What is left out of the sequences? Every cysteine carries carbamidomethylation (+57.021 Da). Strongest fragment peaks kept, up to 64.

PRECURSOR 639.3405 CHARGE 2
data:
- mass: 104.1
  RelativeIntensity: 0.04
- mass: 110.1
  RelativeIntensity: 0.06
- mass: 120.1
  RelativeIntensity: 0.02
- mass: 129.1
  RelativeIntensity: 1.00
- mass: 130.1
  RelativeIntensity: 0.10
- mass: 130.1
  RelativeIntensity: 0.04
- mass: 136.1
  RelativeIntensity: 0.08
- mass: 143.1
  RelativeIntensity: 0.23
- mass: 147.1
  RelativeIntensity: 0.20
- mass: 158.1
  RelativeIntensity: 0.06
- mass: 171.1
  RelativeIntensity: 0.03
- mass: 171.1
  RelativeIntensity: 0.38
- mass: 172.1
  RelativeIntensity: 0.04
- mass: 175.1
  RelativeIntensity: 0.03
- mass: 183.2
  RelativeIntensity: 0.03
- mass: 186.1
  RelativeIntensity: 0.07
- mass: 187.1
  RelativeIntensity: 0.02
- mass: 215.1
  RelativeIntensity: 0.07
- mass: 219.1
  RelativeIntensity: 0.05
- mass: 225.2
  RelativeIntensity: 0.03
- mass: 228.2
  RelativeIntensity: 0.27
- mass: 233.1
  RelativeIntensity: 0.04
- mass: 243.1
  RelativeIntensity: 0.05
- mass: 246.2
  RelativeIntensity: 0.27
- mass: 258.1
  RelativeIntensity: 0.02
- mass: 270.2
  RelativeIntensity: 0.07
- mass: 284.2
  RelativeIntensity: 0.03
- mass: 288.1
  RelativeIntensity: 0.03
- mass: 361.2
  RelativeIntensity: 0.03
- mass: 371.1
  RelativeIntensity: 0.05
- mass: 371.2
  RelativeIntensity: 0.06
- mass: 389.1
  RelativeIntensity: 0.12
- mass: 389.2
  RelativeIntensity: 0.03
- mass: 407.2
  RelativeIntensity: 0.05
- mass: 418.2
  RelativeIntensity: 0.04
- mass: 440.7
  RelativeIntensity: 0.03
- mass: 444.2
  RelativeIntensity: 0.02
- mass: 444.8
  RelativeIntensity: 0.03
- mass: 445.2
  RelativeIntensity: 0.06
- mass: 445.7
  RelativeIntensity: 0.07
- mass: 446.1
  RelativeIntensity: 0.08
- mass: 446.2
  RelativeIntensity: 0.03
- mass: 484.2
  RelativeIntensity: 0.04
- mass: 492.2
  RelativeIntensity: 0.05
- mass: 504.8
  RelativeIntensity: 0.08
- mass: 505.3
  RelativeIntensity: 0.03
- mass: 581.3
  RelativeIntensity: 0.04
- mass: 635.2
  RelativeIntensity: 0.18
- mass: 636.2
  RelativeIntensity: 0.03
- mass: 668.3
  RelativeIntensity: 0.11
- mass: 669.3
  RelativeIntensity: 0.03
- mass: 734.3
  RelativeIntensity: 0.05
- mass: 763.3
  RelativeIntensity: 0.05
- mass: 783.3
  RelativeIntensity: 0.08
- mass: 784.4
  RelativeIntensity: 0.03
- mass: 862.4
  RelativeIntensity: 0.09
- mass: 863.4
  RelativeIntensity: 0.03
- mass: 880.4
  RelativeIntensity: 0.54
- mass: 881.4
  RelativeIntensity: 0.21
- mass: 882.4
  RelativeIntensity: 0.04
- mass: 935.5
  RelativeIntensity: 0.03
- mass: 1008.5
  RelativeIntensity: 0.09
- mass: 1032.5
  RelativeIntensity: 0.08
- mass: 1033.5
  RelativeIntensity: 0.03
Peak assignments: 147.1 -> y1; 246.2 -> y2; 444.2 -> y4; 668.3 -> y6; 880.4 -> y8; 440.7 -> y8++; 1008.5 -> y9; 504.8 -> y9++; 270.2 -> b2; 389.1 -> b6++; 1032.5 -> b9; 129.1 -> y1-H2O; 228.2 -> y2-H2O; 862.4 -> y8-H2O; 669.3 -> y6 iso1; 881.4 -> y8 iso1
Hits: {"(+42.01)-VKKDPS(+79.97)GVVVK": 0.80, "(+42.01)-VKKPDS(+79.97)GVVVK": 0.20}
These differ by one swap of neighbours.

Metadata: Sample origin: Oryza sativa. Recorded for this sample: strain: Zhonghua 11 (japonica); material: seedlings; extract: anti-FLAG immunoprecipitation, in-gel trypsin digest. The instrument was LTQ Orbitrap Velos. The fragment scans are low resolution (about ±0.5 m/z).